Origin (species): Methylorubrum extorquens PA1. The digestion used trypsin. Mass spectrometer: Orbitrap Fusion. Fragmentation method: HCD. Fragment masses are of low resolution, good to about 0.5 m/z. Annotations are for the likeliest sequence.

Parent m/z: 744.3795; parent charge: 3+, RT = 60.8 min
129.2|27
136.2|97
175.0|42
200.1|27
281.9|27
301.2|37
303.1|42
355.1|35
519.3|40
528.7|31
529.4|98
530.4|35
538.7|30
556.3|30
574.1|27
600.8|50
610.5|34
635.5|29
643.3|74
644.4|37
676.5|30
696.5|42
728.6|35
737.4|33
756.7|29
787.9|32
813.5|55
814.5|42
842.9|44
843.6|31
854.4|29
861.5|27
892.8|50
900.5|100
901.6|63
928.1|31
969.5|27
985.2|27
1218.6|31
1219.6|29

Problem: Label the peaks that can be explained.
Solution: 136.2 imm(Y), 175.0 y_1 or a_2, 303.1 y_2, 528.7 b_11²⁺, 529.4 y_4, 530.4 y_4 iso1, 643.3 y_5, 644.4 y_5 iso1, 696.5 y_13²⁺, 756.7 y_6, 813.5 y_7, 900.5 y_8, 901.6 y_8 iso1, 1218.6 b_12, 1219.6 b_12 iso1

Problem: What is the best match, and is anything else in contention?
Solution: AMAALRPEGASYLSGLNPEQR [confident, 99%]

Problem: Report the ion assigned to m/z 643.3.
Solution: m/z 643.3: y_5, the last 5 residues (NPEQR), charge 1+.

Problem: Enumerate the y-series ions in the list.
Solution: y2, y4, y5, y6, y7, y8 and y13.

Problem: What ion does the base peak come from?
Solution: Identity of m/z 900.5: y_8 - the last 8 residues (SGLNPEQR), charge 1+.

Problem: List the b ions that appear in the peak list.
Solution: b11 and b12.